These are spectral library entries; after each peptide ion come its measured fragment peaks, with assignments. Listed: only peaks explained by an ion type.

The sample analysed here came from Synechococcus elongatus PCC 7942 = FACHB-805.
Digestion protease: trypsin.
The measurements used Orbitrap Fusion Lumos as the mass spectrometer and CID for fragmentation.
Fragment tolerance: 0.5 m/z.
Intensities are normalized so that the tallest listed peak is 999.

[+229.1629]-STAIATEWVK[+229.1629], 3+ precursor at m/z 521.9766
159.12: 40 (Imm-W); 376.15: 999 (y1); 377.22: 74 (y1 13C); 443.23: 377 (b7-18(2+));
475.37: 564 (y2); 476.33: 51 (y2 13C); 536.36: 112 (b8-18(2+)); 545.28: 414 (b8(2+));
594.75: 599 (b9(2+)); 602.35: 53 (b4); 643.39: 201 (y3-18); 661.48: 235 (y3);
662.53: 74 (y3 13C); 673.37: 69 (b5); 756.50: 264 (b6-18); 757.53: 52 (b6-18 13C);
774.43: 43 (b6); 885.52: 80 (b7-18); 903.51: 290 (b7); 904.51: 74 (b7 13C);
1089.73: 21 (b8)
Posterior probability: 0.99

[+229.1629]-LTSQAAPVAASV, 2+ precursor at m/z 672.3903
276.12: 27 (y3); 329.19: 35 (y4-18); 343.26: 18 (b1); 347.17: 48 (y4);
426.22: 56 (b2-18); 503.26: 39 (a3); 525.38: 43 (y6-18); 543.32: 669 (y6);
544.34: 113 (y6 13C); 659.43: 33 (b4); 663.51: 626 (precursor-18(2+)); 730.37: 92 (b5);
731.33: 24 (b5 13C); 801.41: 999 (b6); 802.44: 261 (b6 13C); 997.54: 170 (b8);
998.56: 83 (b8 13C); 1068.71: 98 (b9); 1069.59: 47 (b9 13C); 1139.67: 45 (b10);
1140.69: 20 (b10 13C)
Posterior probability: 0.99

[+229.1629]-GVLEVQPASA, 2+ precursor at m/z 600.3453
230.11: 62 (y3-18); 345.18: 388 (y4); 455.28: 49 (y5-18); 473.38: 88 (y5);
499.47: 248 (b3); 500.43: 95 (b3 13C); 591.33: 544 (precursor-18(2+)); 727.52: 68 (b5);
855.57: 999 (b6); 952.62: 56 (b7)
Posterior probability: 0.99

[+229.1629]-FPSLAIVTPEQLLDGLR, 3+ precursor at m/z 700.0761
345.18: 113 (y3); 373.41: 146 (b5(2+)); 377.32: 49 (b1); 460.31: 166 (y4);
461.27: 33 (y4 13C); 479.44: 685 (b7(2+)); 520.96: 582 (y9(2+)); 529.98: 999 (b8(2+));
569.47: 101 (b9-18(2+)); 571.53: 488 (y10(2+)); 573.40: 141 (y5); 574.46: 38 (y5 13C);
621.06: 124 (y11(2+)); 674.46: 107 (b4); 675.45: 32 (b4 13C); 686.35: 78 (y6);
727.50: 28 (b5-18); 745.47: 576 (b5); 746.50: 151 (b5 13C); 763.67: 360 (b12(2+));
797.47: 63 (y7-17); 814.57: 38 (y7); 820.22: 181 (b13(2+)); 858.53: 468 (b6);
859.56: 144 (b6 13C); 906.35: 142 (b15(2+)); 943.53: 40 (y8); 944.52: 27 (y8 13C);
957.64: 341 (b7); 958.64: 156 (b7 13C); 962.79: 549 (b16(2+)); 1040.56: 734 (y9);
1041.59: 378 (y9 13C); 1058.66: 214 (b8); 1059.65: 106 (b8 13C); 1141.65: 359 (y10);
1142.61: 176 (y10 13C); 1240.76: 48 (y11); 1241.84: 32 (y11 13C)
Posterior probability: 0.99

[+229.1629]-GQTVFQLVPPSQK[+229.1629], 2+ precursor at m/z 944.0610
376.28: 25 (y1); 516.29: 34 (b3); 587.49: 25 (a4); 591.40: 45 (y3);
615.39: 48 (b4); 616.45: 22 (b4 13C); 688.50: 46 (y4); 689.50: 15 (y4 13C);
762.53: 62 (b5); 763.48: 28 (b5 13C); 785.49: 999 (y5); 786.48: 386 (y5 13C);
884.54: 82 (y6); 885.60: 45 (y6 13C); 890.54: 94 (b6); 891.48: 59 (b6 13C);
997.68: 38 (y7); 998.71: 17 (y7 13C); 1003.63: 195 (b7); 1004.63: 114 (b7 13C);
1074.63: 30 (a8); 1102.65: 639 (b8); 1103.65: 368 (b8 13C); 1272.88: 36 (y9);
1273.74: 35 (y9 13C)
Posterior probability: 0.99